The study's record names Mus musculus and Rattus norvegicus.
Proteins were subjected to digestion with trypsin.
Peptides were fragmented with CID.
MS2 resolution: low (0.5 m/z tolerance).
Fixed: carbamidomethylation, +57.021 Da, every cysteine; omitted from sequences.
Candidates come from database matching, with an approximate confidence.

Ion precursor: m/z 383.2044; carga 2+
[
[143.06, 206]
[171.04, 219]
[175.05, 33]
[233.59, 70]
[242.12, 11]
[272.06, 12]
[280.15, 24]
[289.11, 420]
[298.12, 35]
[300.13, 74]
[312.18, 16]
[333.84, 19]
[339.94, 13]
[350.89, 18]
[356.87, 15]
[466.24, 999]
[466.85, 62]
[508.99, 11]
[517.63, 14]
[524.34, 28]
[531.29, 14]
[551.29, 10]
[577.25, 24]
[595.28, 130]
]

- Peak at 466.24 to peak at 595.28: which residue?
  The gap comes to 129.04. The residue that fits is glutamate (E), residue mass 129.04.

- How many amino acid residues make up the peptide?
  It has 7 residues.

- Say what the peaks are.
  y1 = 175.05 | y2 = 312.18 | y4 = 466.24 | y4²⁺ = 233.59 | y5 = 595.28 | y5²⁺ = 298.12 | b2 = 171.04 | b3 = 300.13 | y5-H2O = 577.25 | y5-H2O²⁺ = 289.11 | a2 = 143.06

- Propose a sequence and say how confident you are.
  GLEPGHR
P(correct): 0.98

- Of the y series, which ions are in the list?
  y1, y2, y4 and y5.

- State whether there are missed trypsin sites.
  It has none.

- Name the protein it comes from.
  Receptor-type tyrosine-protein phosphatase S (Ptprs, B0V2N1, Mus musculus), residues 1210 to 1216; number of other genes with the same peptide: 4.